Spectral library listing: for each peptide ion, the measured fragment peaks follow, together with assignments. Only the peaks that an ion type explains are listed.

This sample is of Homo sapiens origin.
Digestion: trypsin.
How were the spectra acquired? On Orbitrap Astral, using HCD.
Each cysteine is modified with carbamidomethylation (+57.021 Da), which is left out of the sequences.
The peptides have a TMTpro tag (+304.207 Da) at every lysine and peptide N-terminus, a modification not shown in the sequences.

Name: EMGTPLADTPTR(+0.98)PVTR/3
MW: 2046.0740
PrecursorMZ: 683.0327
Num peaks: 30
171.113 8 int TP-CO
175.119 10 y1
183.149 26 int PL-CO
199.107 8 int TP
211.143 25 int PL
217.081 5 int DT
236.646 6 y4^2
282.180 9 int PLA
305.214 6 tag ion
397.208 20 int PLAD
406.264 9 a1
414.241 7 y7^2
434.257 29 b1
455.261 14 y4-NH3
464.761 5 y8^2
472.288 47 y4
565.302 6 b2
622.320 34 b3
629.370 11 y5
677.357 7 precursor-NH3^3
695.374 17 a4
705.359 47 b4-H2O
723.369 100 b4
810.451 11 y7-NH3
827.471 41 y7
911.497 5 y8-NH3
928.518 15 y8
933.502 7 b6
1114.591 10 y10
1119.564 7 b8
Reliability: 0.90

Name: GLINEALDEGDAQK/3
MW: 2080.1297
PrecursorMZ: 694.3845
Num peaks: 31
187.072 8 int EG
201.086 6 int EA
217.082 5 int DE-CO
226.082 9 int NE-H2O
228.133 11 int IN
229.118 14 int LD
244.093 20 int NE
245.076 14 int DE
281.678 9 y2-NH3^2
302.099 5 int DEG
305.214 14 tag ion
315.130 5 int NEA
362.237 11 b1
447.325 7 a2
451.319 100 y1
475.320 45 b2
561.366 9 y2-H2O
562.349 17 y2-NH3
579.379 36 y2
588.403 53 b3
650.416 21 y3
702.446 45 b4
765.444 7 y4
803.494 10 a5
822.461 11 y5
831.490 39 b5
874.526 5 a6
902.523 33 b6
933.500 6 y6-H2O
1015.608 9 b7
1130.640 6 b8
Reliability: 0.99